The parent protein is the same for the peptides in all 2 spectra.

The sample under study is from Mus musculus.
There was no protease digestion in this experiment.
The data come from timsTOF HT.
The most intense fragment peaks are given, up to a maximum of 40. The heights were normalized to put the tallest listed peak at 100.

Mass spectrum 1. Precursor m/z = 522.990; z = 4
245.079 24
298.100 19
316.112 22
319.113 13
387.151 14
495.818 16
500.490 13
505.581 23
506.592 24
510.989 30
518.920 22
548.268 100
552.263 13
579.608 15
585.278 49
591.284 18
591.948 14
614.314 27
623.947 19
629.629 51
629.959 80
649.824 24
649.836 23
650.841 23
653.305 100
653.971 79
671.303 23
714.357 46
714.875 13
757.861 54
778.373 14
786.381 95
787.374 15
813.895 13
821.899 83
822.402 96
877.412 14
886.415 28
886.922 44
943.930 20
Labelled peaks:
mz,ion
614.31,y10++
649.84,y11++ +A
714.36,y12++ +E
757.86,y13++ +S
505.58,y13+++
786.38,y14++ +G
821.90,y15++ +A
548.27,y15+++
886.42,y16++ +E
591.28,y16+++
943.93,y17++ +D
629.63,y17+++
653.31,y18+++ +A
877.41,y16-H2O++
245.08,internal-DE
316.11,internal-ADE
387.15,internal-ADEA
629.96,y17+++ 13C
822.40,y15++ 13C
886.92,y16++ 13C
Leading candidate: MADEAGSEAHREGETRNTK
ID confidence: 99%

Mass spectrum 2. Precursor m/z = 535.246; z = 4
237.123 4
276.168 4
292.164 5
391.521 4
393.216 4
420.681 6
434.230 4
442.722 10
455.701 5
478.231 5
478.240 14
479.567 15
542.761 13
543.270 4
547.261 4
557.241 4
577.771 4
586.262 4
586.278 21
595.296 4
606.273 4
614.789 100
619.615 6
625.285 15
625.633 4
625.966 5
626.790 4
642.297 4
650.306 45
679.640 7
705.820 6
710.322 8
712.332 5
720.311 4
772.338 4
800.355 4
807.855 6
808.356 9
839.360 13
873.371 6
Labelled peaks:
mz,ion
276.17,y2 +TR
442.72,y7++
478.24,y8++ +A
542.76,y9++ +E
586.28,y10++ +S
614.79,y11++ +G
650.31,y12++ +A
772.34,y14++ +DE
807.86,y15++ +A
873.37,y16++ +M
625.29,y17+++ +K
679.64,y18+++ +Y
393.22,b3 +TYK
595.30,b5 +MA
710.32,b6 +D
839.36,b7 +E
455.70,b8++ +A
577.77,y10-NH3++
606.27,y11-NH3++
705.82,y13-H2O++
237.12,a2
292.16,internal-YK
808.36,y15++ 13C
Leading candidate: TYKMADEAGSEAHREGETR
ID confidence: 99%

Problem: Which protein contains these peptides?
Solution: Fibrinogen alpha chain (Fga, E9PV24).

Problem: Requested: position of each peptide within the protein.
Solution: TYKMADEAGSEAHREGETR (522-540), MADEAGSEAHREGETRNTK (525-543).

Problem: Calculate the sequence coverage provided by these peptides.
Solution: Coverage 3% (22/789 residues).